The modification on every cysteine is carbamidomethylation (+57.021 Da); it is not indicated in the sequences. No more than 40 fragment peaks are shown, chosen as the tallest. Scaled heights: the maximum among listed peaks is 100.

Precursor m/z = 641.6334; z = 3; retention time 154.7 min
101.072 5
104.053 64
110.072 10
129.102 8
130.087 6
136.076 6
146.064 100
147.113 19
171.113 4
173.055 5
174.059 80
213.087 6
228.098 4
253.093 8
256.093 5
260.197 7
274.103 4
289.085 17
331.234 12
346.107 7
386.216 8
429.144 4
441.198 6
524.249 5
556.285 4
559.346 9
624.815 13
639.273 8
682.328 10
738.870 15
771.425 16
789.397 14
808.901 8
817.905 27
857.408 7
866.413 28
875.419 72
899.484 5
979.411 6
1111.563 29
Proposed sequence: (+43.01)-MNGTLDHPDQPDLDAIK
Confidence: 99%
Next best: nothing close
Modifications: carbamylation on the N-terminus
Molecular formula: C80H127N23O30S
Monoisotopic mass: 1921.8840 Da
Intensity explained: 50%
Bonds covered: 12 of 16
Source protein: CUGBP Elav-like family member 1 (CELF1, Q92879)
Taxon: Homo sapiens
Neutral mass: 1921.878 Da
Identified fragments:
m/z 101.072: Imm-Q
m/z 104.053: Imm-M
m/z 110.072: Imm-H
m/z 129.102: y1-H2O
m/z 130.087: y1-NH3
m/z 147.113: y1
m/z 213.087: int. PD
m/z 253.093: int. DH
m/z 260.197: y2
m/z 331.234: y3
m/z 386.216: y7++
m/z 441.198: int. PDLD
m/z 556.285: y10++
m/z 559.346: y5
m/z 624.815: y11++
m/z 682.328: y12++
m/z 738.870: y13++
m/z 771.425: y7
m/z 789.397: y14++
m/z 808.901: y15-H2O++
m/z 817.905: y15++
m/z 866.413: y16-NH3++
m/z 899.484: y8
m/z 1111.563: y10

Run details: Organism of origin: Homo sapiens. Sample details: material: cells; strain: 143B.TK- and its rho0 derivative (mixed); method: SILAC labelling, Q Exactive; silac mix: rho0 cells versus parental 143B.TK- cells. For digestion, trypsin was used. Fragmentation = HCD.